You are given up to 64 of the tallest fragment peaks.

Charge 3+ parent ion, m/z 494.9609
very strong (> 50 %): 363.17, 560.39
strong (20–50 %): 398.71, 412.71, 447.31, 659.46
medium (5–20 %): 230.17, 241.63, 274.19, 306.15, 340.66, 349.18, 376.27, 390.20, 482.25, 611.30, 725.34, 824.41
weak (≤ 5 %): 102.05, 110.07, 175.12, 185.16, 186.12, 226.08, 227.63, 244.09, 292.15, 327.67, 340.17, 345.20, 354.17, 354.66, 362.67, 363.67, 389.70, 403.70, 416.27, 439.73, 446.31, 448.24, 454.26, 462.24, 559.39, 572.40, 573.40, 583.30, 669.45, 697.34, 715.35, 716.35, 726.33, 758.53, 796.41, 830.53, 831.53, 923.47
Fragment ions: y1 = 376.27 | y2 = 447.31 | y3 = 560.39 | y4 = 659.46 | y5 = 758.53 | b1 = 345.20 | b2 = 482.25 | b2²⁺ = 241.63 | b3 = 611.30 | b3²⁺ = 306.15 | b4 = 725.34 | b4²⁺ = 363.17 | b5 = 824.41 | b5²⁺ = 412.71 | b6 = 923.47 | b6²⁺ = 462.24 | b4-H2O²⁺ = 354.17 | b4-NH3²⁺ = 354.66 | b5-H2O²⁺ = 403.70 | a2 = 454.26 | a3 = 583.30 | a4 = 697.34 | a5 = 796.41 | EN-H2O internal = 226.08 | EN internal = 244.09 | imm E = 102.05 | imm H = 110.07 | cleaved tag = 230.17
Likeliest peptide: [+229.1629]-DHENVVIAK[+229.1629] - 99%
Precursor error: +0.1 ppm; Matched intensity: 76%

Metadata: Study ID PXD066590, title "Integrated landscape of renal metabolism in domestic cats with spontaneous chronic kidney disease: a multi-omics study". Organism: Felis catus. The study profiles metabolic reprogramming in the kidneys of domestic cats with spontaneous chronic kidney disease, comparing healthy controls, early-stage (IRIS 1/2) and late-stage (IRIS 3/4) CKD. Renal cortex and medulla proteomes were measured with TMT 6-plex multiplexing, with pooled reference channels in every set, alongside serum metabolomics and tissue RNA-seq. Sample details: material: kidney cortex. Digestion enzyme: trypsin. Acquisition was done on Orbitrap Fusion Lumos.